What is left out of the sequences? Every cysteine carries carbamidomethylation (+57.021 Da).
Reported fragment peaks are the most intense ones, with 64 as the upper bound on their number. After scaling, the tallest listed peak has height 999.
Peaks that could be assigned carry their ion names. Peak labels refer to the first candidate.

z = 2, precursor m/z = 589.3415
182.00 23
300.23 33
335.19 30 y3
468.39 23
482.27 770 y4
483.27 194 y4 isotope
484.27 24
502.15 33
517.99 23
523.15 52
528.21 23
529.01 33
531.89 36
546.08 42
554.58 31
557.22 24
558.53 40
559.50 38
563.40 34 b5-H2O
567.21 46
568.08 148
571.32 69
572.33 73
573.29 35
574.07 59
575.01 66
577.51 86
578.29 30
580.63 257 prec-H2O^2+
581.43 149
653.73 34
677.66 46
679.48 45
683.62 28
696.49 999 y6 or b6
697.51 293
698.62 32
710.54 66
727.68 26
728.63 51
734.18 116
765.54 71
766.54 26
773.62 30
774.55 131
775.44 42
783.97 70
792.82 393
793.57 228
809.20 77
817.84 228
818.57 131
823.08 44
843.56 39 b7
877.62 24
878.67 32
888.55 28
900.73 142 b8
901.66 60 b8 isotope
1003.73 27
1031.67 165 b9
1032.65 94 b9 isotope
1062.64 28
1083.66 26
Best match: RIVLVDFGMK [99%]
Monoisotopic mass: 1176.6689 Da
Error: -0.4 ppm
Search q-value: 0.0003
Protein match: Carbamoyl phosphate synthase pyrimidine-specific small chain (pyrAA, P25993)
Residues: 171-180
Precursor neutral mass: 1176.668 Da
Order not shown by the fragments: R1-D6

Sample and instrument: Sample source (organism): Bacillus subtilis subsp. subtilis str. 168. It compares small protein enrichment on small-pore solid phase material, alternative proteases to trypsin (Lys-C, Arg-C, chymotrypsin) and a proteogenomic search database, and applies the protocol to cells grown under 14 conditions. Digestion enzyme: trypsin. Fragmentation | CID. Low-resolution MS/MS; allow 0.5 m/z on fragment masses.